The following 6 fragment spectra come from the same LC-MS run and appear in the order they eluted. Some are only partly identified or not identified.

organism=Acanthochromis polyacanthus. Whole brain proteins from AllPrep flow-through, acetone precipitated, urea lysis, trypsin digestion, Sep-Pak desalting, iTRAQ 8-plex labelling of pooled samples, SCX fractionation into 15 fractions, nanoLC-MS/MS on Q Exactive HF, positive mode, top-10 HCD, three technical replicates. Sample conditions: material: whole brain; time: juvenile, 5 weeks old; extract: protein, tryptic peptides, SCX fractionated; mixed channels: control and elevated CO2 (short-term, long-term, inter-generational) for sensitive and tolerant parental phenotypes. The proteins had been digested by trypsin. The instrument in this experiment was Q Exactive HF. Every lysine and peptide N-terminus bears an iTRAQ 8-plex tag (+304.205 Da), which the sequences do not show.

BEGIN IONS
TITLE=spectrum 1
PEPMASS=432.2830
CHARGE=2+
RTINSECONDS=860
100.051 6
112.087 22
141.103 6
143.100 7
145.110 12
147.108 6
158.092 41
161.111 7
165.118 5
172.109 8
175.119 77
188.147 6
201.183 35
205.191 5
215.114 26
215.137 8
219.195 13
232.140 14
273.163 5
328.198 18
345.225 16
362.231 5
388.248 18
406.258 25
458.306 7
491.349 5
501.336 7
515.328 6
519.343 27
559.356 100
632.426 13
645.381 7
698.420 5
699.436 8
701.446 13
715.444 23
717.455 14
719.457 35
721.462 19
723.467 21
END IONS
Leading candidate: unassigned

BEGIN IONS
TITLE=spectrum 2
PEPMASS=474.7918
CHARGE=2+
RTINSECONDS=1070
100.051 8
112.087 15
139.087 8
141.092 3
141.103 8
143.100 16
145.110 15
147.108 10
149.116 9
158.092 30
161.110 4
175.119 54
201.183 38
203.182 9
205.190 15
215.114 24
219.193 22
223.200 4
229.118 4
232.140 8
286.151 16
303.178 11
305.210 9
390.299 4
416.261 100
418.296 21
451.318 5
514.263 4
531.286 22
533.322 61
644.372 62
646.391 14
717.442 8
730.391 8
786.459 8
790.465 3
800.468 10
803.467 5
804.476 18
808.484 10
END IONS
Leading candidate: no reliable match

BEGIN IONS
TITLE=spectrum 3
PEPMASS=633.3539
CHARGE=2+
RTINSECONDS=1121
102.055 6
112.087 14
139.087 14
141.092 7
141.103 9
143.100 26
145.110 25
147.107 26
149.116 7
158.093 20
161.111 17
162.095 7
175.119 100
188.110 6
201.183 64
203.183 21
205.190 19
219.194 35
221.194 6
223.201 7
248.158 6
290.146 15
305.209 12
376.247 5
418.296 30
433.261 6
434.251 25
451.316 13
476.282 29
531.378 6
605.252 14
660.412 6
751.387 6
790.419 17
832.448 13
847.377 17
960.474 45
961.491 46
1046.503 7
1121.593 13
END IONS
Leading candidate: ELQDITSR
Reliability: very weak, 35%
Interpreted peaks:
175.119	y1
476.282	y4
832.448	y7
434.251	b1
790.419	b4
158.093	y1-NH3
102.055	imm E
112.087	imm R-NH3
305.209	intact tag

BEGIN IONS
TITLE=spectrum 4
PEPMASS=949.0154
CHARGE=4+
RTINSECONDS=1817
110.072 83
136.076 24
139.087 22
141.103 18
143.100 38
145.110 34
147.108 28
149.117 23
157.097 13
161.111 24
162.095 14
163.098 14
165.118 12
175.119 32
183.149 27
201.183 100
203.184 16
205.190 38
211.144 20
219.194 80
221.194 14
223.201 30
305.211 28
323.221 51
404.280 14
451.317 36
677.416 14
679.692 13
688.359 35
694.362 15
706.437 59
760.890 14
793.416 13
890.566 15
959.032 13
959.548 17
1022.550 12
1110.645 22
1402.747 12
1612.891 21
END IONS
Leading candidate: unknown

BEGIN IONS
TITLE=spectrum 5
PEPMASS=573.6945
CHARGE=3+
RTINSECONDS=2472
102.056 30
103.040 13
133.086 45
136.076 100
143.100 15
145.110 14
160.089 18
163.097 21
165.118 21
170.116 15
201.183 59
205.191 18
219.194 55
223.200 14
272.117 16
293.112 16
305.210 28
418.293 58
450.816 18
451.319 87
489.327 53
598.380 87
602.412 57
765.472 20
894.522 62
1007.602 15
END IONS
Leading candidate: IAIYELLFK via the M+1 peak
Reliability: strong, 90%
Backbone bonds with an ion: 8 of 8
Interpreted peaks:
451.319	y1
598.380	y2
418.293	b1
489.327	b2
602.412	b3
765.472	b4
894.522	b5
1007.602	b6
293.112	internal YE
136.076	imm Y
305.210	intact tag

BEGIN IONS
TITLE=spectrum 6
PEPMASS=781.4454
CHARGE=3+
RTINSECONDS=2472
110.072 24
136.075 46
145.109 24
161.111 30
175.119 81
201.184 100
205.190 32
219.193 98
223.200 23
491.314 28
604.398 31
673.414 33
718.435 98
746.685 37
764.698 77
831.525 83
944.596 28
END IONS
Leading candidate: SVINLLFAAYTGDASALRR
Reliability: strong, 90%
Mass error: +3.5 ppm
Backbone bonds with an ion: 6 of 18
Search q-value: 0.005
Protein: glutaminase (A0A3Q1G3G0)
Position in protein: 522-540
Organism: Acanthochromis polyacanthus
Interpreted peaks:
175.119	y1
673.414	y6
491.314	b2
604.398	b3
718.435	b4
831.525	b5
136.075	imm Y